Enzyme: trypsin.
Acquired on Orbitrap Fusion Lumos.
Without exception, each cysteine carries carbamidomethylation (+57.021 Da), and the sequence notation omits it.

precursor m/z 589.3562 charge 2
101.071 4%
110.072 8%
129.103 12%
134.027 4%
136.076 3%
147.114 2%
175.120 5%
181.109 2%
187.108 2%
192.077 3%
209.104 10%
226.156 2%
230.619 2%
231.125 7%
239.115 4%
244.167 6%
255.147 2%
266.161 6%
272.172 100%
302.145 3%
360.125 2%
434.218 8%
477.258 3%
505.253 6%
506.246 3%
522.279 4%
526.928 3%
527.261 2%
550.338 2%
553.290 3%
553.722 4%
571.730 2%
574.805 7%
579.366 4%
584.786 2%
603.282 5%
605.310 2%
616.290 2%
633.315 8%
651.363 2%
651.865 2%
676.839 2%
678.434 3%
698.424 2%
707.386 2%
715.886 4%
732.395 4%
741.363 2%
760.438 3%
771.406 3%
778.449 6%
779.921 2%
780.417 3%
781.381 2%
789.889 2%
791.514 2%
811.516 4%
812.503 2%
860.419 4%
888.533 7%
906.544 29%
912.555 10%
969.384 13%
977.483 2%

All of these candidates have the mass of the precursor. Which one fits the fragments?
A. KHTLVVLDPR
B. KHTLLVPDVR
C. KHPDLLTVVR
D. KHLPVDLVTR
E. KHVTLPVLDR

Which one? A, KHTLVVLDPR.

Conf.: secure
Annotated peaks: 175.120 y1+ +R, 272.172 y2+ +P, 698.424 y6+, 811.516 y7+ +L, 912.555 y8+ +T, 266.161 b2+ +KH, 579.366 b5+ +TLV, 678.434 b6+ +V, 791.514 b7+ +L, 906.544 b8+ +D, 255.147 y2-NH3+, 888.533 b8-H2O+, 239.115 internal HT, 110.072 imm H